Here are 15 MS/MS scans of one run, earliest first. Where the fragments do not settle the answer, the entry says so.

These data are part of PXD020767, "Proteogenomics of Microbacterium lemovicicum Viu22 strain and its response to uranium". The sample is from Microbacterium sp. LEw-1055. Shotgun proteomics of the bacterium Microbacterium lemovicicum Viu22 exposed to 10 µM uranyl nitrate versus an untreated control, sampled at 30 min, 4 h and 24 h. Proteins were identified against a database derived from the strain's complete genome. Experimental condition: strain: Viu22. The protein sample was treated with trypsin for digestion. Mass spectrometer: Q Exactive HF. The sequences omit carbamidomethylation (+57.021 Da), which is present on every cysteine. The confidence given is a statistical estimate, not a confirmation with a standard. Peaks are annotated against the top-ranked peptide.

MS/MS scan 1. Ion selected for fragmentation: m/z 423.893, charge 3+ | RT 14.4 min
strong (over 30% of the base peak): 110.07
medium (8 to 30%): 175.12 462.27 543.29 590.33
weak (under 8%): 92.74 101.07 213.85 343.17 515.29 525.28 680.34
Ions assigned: 101.07 [immonium Q] | 110.07 [immonium H] | 175.12 [y(1)+] | 343.17 [b(3)+] | 462.27 [y(4)+] | 515.29 [a(5)+] | 525.28 [b(5)-H2O+] | 543.29 [b(5)+] | 590.33 [y(5)+] | 680.34 [b(6)+]
Putative IDs:
- RGELSHQLSSR (secure)
Elemental formula: C51H88N20O18

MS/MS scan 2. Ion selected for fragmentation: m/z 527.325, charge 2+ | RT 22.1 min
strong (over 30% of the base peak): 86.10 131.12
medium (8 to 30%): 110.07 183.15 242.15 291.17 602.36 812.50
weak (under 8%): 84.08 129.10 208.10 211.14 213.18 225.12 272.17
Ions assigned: 84.08 [immonium K-NH3] | 86.10 [immonium L/I] | 183.15 [int PL-CO] | 211.14 [int PL] | 225.12 [b(2)-NH3+] | 242.15 [b(2)+] | 272.17 [y(2)+] | 602.36 [y(5)+] | 812.50 [y(7)+]
Putative IDs:
- IQPLTTKPR (probable)
Elemental formula: C47H84N14O13

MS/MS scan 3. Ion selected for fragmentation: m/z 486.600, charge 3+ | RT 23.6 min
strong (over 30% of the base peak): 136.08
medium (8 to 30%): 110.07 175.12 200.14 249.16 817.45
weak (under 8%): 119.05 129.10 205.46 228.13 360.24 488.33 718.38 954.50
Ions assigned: 110.07 [immonium H] | 136.08 [immonium Y] | 175.12 [y(1)+] | 200.14 [int IN-CO] | 228.13 [int IN] | 249.16 [a(2)+] | 360.24 [y(3)+] | 488.33 [y(4)+] | 718.38 [y(6)+] | 817.45 [y(7)+] | 954.50 [y(8)+]
Putative IDs:
- YINIHVDDKGKR (secure)
Elemental formula: C64H104N20O19

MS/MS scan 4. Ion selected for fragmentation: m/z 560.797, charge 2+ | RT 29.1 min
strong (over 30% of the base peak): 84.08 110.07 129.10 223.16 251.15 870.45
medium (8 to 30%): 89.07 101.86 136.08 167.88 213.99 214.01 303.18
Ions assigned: 110.07 [immonium H] | 223.16 [a(2)+] | 251.15 [b(2)+] | 303.18 [y(2)+] | 870.45 [y(8)+]
Putative IDs:
- HLGNPLGEQR (uncertain)

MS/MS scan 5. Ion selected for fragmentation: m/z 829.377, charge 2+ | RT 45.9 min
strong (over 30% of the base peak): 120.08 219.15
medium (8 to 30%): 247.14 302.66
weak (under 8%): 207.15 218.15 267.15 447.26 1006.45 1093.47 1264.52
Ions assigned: 120.08 [immonium F] | 218.15 [y(2)+] | 219.15 [a(2)+] | 247.14 [b(2)+] | 447.26 [y(4)+] | 1006.45 [y(10)+] | 1093.47 [y(11)+]
Putative IDs:
- VFFGNSGSDANDTQAK (probable)
Elemental formula: C70H104N20O27

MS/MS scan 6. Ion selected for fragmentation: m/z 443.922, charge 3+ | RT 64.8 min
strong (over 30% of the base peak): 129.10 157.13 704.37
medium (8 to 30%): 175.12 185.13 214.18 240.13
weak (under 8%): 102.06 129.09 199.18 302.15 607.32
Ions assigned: 102.06 [immonium E] | 157.13 [a(2)+] | 175.12 [y(1)+] | 185.13 [b(2)+] | 302.15 [int PFG] | 607.32 [y(5)+] | 704.37 [y(6)+]
Putative IDs:
- ALLAEKPFGIDR (probable)
Elemental formula: C61H100N16O17

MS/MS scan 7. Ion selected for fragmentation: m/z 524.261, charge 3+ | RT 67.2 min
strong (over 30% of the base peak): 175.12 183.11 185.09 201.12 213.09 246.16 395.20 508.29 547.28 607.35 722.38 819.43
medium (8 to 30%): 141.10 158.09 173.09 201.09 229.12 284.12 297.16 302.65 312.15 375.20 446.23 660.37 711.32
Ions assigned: 141.10 [a(2)+] | 158.09 [y(1)-NH3+] | 175.12 [y(1)+] | 246.16 [y(2)+] | 284.12 [int PAD] | 375.20 [y(3)+] | 395.20 [y(7)++] | 446.23 [y(4)+] | 547.28 [y(5)+] | 660.37 [y(6)+] | 711.32 [b(8)+]
Putative IDs:
- APADAEGVAELTAEAR (secure)
Elemental formula: C65H107N19O26

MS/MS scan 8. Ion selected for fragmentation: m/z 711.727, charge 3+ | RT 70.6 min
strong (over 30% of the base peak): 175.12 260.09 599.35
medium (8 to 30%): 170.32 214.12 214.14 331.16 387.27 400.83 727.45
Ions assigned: 175.12 [y(1)+] | 260.09 [b(3)+] | 387.27 [y(3)+] | 599.35 [y(5)+] | 727.45 [y(6)+]
Putative IDs:
- SGDVLIHGESALQVKPDVLR (probable)
Elemental formula: C93H157N27O30

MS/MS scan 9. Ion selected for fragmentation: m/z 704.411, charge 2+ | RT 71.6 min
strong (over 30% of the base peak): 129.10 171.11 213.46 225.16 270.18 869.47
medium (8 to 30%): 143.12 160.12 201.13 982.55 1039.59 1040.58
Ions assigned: 129.10 [y(1)-H2O+] | 143.12 [a(2)+] | 171.11 [b(2)+] | 270.18 [b(3)+] | 869.47 [y(9)+] | 982.55 [y(10)+]
Putative IDs:
- VAVVGLGGLGHMAVK (probable)
Elemental formula: C63H110N18O16S

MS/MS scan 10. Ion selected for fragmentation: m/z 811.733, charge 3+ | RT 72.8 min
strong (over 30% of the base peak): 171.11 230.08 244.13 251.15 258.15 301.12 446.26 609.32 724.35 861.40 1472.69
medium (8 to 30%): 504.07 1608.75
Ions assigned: 171.11 [b(2)+] | 230.08 [int ND] | 251.15 [int LH] | 258.15 [y(2)-H2O+] | 301.12 [int AND] | 446.26 [y(4)+] | 609.32 [y(5)+] | 724.35 [y(6)+] | 861.40 [y(7)+] | 1608.75 [y(14)+]
Putative IDs:
- VANDALQLHGGYGYLHDYGIEK (probable)
Elemental formula: C110H161N29O34

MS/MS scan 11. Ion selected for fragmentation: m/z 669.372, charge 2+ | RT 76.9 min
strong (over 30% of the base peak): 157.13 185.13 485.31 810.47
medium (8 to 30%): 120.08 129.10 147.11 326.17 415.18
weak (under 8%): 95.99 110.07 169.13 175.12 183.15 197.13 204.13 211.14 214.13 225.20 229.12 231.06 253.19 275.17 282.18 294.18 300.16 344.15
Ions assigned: 129.10 [y(1)-H2O+] | 147.11 [y(1)+] | 157.13 [a(2)+] | 169.13 [int PV-CO] | 183.15 [int IP-CO] | 185.13 [b(2)+] | 197.13 [int PV] | 204.13 [y(2)+] | 211.14 [int IP] | 229.12 [int ID] | 231.06 [int DD] | 275.17 [y(3)+] | 282.18 [int PLA] | 300.16 [b(3)+] | 326.17 [int DIP] | 344.15 [int IDD] | 415.18 [b(4)+] | 485.31 [y(5)+] | 810.47 [y(8)+]
Putative IDs:
- AIDDIPVEPLAGK (secure)
Elemental formula: C60H100N14O20

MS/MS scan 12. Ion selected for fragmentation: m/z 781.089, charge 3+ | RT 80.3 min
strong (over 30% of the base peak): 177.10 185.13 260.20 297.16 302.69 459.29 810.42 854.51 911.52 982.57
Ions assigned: 185.13 [int AL] | 260.20 [y(2)+] | 297.16 [int PAQ] | 459.29 [y(4)+] | 810.42 [b(9)-H2O+] | 854.51 [y(8)+] | 911.52 [y(9)+] | 982.57 [y(10)+]
Putative IDs:
- QAGKDGAVTIVGFDAGPAQVQALK (uncertain)

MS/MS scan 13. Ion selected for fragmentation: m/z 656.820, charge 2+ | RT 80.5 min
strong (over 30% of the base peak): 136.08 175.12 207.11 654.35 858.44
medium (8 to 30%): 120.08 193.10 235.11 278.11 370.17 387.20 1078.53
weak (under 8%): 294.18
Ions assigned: 120.08 [immonium F] | 136.08 [immonium Y] | 175.12 [y(1)+] | 207.11 [a(2)+] | 235.11 [b(2)+] | 278.11 [int GYG] | 370.17 [y(3)-NH3+] | 387.20 [y(3)+] | 654.35 [y(6)+] | 858.44 [y(8)+] | 1078.53 [y(10)+]
Putative IDs:
- AYGYGFPGIPDR (probable)
Elemental formula: C62H85N15O17

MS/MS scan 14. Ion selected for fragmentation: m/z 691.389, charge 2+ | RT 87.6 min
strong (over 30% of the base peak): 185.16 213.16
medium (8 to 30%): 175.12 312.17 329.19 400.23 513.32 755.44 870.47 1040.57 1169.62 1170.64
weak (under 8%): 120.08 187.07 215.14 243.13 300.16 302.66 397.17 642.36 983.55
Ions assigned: 175.12 [y(1)+] | 185.16 [a(2)+] | 187.07 [int EG] | 213.16 [b(2)+] | 215.14 [int IE-CO] | 243.13 [int IE] | 300.16 [int IEG] | 312.17 [y(3)-NH3+] | 329.19 [y(3)+] | 400.23 [y(4)+] | 513.32 [y(5)+] | 642.36 [y(6)+] | 755.44 [y(7)+] | 870.47 [y(8)+] | 983.55 [y(9)+] | 1040.57 [y(10)+] | 1169.62 [y(11)+]
Putative IDs:
- VIEGLDLEIAPGR (secure)
Elemental formula: C61H104N16O20

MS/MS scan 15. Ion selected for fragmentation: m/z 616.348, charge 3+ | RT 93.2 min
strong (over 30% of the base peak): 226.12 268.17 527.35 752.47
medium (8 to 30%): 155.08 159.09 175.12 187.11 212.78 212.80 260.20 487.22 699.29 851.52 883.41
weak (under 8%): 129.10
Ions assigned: 129.10 [y(1)-H2O+] | 155.08 [int PG] | 187.11 [b(2)+] | 226.12 [b(3)-H2O+] | 260.20 [y(2)+] | 268.17 [int PGL] | 487.22 [b(6)+] | 527.35 [y(5)+] | 699.29 [b(8)+] | 752.47 [y(7)+] | 851.52 [y(8)+] | 883.41 [b(10)+]
Putative IDs:
- VSGGDAPDIAIVPQPGLLK (probable)
Elemental formula: C83H139N21O26